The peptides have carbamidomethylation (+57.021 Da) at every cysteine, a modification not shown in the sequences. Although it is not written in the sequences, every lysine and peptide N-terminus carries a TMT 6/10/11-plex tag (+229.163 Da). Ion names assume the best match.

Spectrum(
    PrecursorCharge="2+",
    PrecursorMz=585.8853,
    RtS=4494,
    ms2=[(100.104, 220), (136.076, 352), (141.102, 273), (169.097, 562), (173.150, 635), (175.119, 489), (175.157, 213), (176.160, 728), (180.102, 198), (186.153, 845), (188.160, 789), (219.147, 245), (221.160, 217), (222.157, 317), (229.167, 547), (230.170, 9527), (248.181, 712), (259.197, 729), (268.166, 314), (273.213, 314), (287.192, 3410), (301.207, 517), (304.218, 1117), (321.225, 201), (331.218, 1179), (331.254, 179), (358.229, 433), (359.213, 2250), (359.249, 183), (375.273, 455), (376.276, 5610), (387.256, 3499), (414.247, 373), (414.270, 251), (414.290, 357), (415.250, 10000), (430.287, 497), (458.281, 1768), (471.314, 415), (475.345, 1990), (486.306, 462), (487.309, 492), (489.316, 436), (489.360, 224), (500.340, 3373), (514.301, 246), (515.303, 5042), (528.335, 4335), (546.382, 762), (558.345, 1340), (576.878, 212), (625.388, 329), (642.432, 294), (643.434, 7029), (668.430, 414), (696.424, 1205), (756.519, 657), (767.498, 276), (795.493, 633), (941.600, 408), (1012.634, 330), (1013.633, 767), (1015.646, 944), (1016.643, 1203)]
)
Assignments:
141.102  int PA-28
169.097  int PA
230.170  tag ion
259.197  a1
268.166  int PAV
287.192  b1
359.249  y1-17
376.276  y1
387.256  a2
415.250  b2
475.345  y2
500.340  a3
528.335  b3
546.382  y3
576.878  precursor-18^2+
625.388  b4
643.434  y4
668.430  a5
696.424  b5
756.519  y5
767.498  a6
795.493  b6
Ranking:
1) GQLPAVK - 99%
Elemental formula: C48[13C]8H97N11[15N]2O13 | Calculated mass: 1169.7538 Da | Precursor mass error: +1.9 ppm | Share of listed intensity explained: 66% | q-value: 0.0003 | Precursor neutral mass: 1169.756 Da | Order taken from the database: none

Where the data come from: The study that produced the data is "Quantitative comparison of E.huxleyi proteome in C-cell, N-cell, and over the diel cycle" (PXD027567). The sample was sourced from Emiliania huxleyi. Cleavage enzyme: trypsin. Instrument and fragmentation method: Q Exactive HF, HCD.